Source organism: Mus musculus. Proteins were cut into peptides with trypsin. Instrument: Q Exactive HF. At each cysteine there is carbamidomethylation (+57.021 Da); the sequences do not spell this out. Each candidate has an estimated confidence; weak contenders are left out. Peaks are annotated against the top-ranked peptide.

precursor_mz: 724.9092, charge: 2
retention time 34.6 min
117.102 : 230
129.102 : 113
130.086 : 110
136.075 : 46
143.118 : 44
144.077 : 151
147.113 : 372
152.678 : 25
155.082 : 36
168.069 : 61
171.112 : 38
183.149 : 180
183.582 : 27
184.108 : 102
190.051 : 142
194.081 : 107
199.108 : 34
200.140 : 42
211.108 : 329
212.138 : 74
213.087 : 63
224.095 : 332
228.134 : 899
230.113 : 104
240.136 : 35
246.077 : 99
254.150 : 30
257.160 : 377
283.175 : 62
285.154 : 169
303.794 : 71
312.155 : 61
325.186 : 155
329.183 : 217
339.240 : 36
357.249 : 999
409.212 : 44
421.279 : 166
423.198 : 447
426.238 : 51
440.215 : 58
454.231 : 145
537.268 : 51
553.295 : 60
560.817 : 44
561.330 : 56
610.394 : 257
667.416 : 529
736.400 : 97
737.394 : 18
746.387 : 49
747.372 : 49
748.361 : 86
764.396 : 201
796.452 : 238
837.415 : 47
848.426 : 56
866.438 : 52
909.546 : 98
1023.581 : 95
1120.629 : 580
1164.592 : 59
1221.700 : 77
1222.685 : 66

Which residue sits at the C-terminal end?
Residue: lysine (K).

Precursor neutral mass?
1447.804 Da. Working: subtract the proton mass 1.00728 from the m/z, then multiply by 2.

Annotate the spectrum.
129.102 (y1-18); 130.086 (y1-17); 147.113 (y1); 155.082 (GP internal); 171.112 (TP-28 internal); 199.108 (TP internal); 200.140 (a2); 211.108 (b2-17); 228.134 (b2); 230.113 (QT internal); 254.150 (PGV internal); 312.155 (b3-17); 325.186 (PNL internal); 329.183 (b3); 339.240 (y3-18); 357.249 (y3); 409.212 (b4-17); 426.238 (b4); 454.231 (PNLE internal); 560.817 (y11^2+); 610.394 (y6); 667.416 (y7); 764.396 (b7-18); 796.452 (y8); 909.546 (y9); 1023.581 (y10); 1120.629 (y11); 1221.700 (y12)

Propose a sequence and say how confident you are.
VQTPNLEGPGVPIK (0.99)

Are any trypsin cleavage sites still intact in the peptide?
None present.

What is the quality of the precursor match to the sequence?
+0.3 ppm, based on a calculated m/z of 724.9090.